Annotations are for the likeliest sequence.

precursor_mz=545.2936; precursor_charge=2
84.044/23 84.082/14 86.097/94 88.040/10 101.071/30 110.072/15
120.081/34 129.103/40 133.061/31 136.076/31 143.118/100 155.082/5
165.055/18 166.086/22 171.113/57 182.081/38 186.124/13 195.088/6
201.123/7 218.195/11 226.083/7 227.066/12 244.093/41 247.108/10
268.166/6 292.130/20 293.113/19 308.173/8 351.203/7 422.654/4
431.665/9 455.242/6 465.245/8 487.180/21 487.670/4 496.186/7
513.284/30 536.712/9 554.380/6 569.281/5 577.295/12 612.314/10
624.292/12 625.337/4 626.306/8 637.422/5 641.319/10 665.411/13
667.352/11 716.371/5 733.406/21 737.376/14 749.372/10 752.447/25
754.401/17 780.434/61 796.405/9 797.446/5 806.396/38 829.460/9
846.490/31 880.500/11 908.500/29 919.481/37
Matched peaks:
  166.086 y1 +F
  351.203 y3 +GK
  465.245 y4 +N
  612.314 y5 +F
  749.372 y6 +H
  806.396 y7 +G
  919.481 y8 +I
  171.113 b2 +AV
  796.405 b8
  143.118 a2
  308.173 internal IGH
  455.242 internal IGHF
  84.082 K-NH3 immonium
  86.097 L/I immonium
  110.072 H immonium
  120.081 F immonium
Top hit: AVIGHFNGKF, fairly high
Mods: none
Calculated mass: 1088.5767 Da
Explained intensity: 38%
Bond coverage: 8 of 9
Measured neutral mass: 1088.573 Da
Order not fixed by the main ion series: A1-V2

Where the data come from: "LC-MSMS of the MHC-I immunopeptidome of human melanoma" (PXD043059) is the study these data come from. Sample origin: Homo sapiens. Sample details: extract: MHC class I immunoprecipitated peptides. The peptides were measured without protease digestion. Instrument used: orbitrap.